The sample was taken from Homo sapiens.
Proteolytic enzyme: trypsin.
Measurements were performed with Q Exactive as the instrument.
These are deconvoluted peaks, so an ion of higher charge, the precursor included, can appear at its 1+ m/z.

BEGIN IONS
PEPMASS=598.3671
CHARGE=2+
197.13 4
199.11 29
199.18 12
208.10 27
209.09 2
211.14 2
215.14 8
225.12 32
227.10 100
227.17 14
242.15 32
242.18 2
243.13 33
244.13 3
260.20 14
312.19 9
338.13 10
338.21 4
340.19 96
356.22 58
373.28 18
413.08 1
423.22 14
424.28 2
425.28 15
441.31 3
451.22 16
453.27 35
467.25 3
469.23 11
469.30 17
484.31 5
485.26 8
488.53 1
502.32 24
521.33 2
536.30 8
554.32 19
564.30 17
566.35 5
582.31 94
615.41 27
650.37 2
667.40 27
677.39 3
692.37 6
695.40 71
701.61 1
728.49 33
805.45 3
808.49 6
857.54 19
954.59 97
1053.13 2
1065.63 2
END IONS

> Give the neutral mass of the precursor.
1194.720 Da; that is (m/z − 1.00728) times 2.

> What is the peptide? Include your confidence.
IQPEILELIK [0.99]

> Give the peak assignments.
954.59 is y8 | 340.19 is internal-PEI | 582.31 is internal-PEILE | 695.40 is internal-PEILEL | 356.22 is internal-EIL | 453.27 is internal-PEIL | 728.49 is y6 | 225.12 is b2-NH3 | 242.15 is b2 | 615.41 is y5 | 502.32 is y4 | 857.54 is y7 | 373.28 is y3 | 564.30 is b5-NH3 | 469.30 is internal-ILEL | 451.22 is b4-NH3 | 260.20 is y2 | 485.26 is internal-EILE | 484.31 is y4-H2O | 338.21 is internal-EIL-H2O | 805.45 is b7-H2O | 677.39 is b6-NH3 | 242.18 is y2-H2O | 1065.63 is y9-NH3

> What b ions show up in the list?
b2.

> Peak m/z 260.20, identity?
Ion: y2. m/z: 260.20. Corresponds to the last 2 residues (IK), charge 1+.